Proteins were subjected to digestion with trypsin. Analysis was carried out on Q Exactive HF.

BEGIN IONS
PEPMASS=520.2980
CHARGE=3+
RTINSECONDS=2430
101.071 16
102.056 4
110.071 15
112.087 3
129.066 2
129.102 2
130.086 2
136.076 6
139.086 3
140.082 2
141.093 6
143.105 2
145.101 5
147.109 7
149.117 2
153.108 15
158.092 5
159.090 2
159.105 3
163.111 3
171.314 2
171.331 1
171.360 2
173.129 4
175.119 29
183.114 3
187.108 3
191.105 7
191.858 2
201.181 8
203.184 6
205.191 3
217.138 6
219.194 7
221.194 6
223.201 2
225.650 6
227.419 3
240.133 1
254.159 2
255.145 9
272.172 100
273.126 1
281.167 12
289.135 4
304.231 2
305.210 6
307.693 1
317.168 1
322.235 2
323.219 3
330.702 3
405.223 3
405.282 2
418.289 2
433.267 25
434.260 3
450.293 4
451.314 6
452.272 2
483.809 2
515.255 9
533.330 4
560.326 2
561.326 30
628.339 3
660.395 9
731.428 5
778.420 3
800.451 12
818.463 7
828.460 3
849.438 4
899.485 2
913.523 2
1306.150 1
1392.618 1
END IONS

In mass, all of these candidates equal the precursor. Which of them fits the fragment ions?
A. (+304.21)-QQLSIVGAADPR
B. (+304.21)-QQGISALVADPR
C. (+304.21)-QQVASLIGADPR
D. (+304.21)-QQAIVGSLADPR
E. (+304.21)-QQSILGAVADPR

(C)
Ion types: b and y; matched: 4 for A, 7 for B, 11 for C, 4 for D and 5 for E.

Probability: 0.99
Fragment ions:
272.172 y2
561.326 b2
175.119 y1
433.267 b1
101.071 immonium Q
800.451 b5-H2O
255.145 y2-NH3
660.395 b3
515.255 y5
818.463 b5
305.210 tag ion
731.428 b4
158.092 y1-NH3
533.330 a2
628.339 y6
112.087 immonium R-NH3
828.460 y8
254.159 y2-H2O
129.066 int. GA
899.485 y9
405.282 a1
913.523 b6-H2O